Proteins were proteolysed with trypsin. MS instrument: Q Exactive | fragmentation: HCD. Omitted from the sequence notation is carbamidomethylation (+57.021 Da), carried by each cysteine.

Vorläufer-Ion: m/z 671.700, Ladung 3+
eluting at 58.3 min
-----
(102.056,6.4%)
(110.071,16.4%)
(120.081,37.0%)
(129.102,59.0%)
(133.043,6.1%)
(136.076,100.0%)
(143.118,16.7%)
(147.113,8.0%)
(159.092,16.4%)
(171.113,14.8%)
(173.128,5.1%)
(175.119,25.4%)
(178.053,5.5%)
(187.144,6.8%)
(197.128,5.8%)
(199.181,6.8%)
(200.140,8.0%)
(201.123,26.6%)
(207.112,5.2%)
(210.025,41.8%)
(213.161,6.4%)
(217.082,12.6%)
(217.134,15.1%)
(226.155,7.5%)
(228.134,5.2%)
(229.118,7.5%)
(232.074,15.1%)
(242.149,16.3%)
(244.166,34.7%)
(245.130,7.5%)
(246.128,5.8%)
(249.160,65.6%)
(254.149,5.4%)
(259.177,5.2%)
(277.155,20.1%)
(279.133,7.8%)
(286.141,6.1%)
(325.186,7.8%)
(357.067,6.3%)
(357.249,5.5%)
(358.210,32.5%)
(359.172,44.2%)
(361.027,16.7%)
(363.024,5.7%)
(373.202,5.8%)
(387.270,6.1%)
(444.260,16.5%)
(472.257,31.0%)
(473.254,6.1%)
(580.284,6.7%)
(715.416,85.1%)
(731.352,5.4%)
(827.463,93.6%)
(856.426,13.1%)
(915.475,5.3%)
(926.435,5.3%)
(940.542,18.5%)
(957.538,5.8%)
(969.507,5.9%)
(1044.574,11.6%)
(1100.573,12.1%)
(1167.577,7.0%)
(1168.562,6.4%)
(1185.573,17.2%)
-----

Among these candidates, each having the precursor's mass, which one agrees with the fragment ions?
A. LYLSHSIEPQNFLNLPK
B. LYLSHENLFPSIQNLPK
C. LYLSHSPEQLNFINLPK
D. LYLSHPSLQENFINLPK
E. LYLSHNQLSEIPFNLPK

(E)

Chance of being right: 0.99
Matched peaks:
147.113,y1
244.166,y2
357.249,y3
715.416,y6
358.210,y6^2
957.538,y8
1044.574,y9
277.155,b2
856.426,b7
969.507,b8
1185.573,b10
129.102,y1-H2O
226.155,y2-H2O
1167.577,b10-H2O
1168.562,b10-NH3
249.160,a2
173.128,internal LS-CO
200.140,internal NL-CO
201.123,internal LS
217.082,internal SE
217.134,internal PF-CO
228.134,internal NL
242.149,internal QL
245.130,internal PF
325.186,internal NLP
359.172,internal PFN
472.257,internal IPFN
102.056,immonium E
110.071,immonium H
120.081,immonium F
136.076,immonium Y